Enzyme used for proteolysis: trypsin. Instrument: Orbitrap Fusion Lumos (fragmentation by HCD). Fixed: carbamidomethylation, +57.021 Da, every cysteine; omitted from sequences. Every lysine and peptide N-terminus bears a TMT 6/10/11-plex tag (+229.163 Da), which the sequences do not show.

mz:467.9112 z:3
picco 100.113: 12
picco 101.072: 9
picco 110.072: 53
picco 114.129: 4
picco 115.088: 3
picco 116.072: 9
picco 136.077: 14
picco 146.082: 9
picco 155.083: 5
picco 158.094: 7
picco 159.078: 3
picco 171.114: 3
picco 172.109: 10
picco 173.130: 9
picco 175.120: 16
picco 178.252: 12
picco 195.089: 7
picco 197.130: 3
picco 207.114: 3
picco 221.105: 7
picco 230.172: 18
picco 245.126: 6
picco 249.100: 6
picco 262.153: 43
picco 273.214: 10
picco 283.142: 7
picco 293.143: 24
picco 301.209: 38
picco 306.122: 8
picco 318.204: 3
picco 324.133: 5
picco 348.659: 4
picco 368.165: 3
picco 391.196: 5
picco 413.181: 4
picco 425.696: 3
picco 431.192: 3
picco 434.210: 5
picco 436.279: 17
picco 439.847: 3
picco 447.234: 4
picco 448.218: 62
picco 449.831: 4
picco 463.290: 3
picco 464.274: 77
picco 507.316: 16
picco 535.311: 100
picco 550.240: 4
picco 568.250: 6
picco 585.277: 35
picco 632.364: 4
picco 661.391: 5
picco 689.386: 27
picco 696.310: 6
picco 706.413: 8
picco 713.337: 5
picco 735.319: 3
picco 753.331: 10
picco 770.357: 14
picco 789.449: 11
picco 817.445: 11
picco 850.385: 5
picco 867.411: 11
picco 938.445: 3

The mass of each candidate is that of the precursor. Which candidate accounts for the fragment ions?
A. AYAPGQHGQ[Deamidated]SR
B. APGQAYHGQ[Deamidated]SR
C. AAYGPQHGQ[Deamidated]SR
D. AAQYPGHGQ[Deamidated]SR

A.

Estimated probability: 0.99
Peak assignments:
101.072 → Imm-Q
110.072 → Imm-H
136.077 → Imm-Y
155.083 → int PG
158.094 → y1-NH3
175.120 → y1
195.089 → int HG
230.172 → whole tag
245.126 → y2-NH3
262.153 → y2
273.214 → a1
283.142 → int PGQ
293.143 → y5++
301.209 → b1
324.133 → int HGQ[Deamidated]
348.659 → y6-NH3++
391.196 → y3
425.696 → y8-NH3++
431.192 → y4-NH3
434.210 → y8++
436.279 → a2
448.218 → y4
464.274 → b2
507.316 → a3
535.311 → b3
568.250 → y5-NH3
585.277 → y5
632.364 → b4
661.391 → a5
689.386 → b5
696.310 → y6-NH3
713.337 → y6
753.331 → y7-NH3
770.357 → y7
789.449 → a6
817.445 → b6
850.385 → y8-NH3
867.411 → y8
938.445 → y9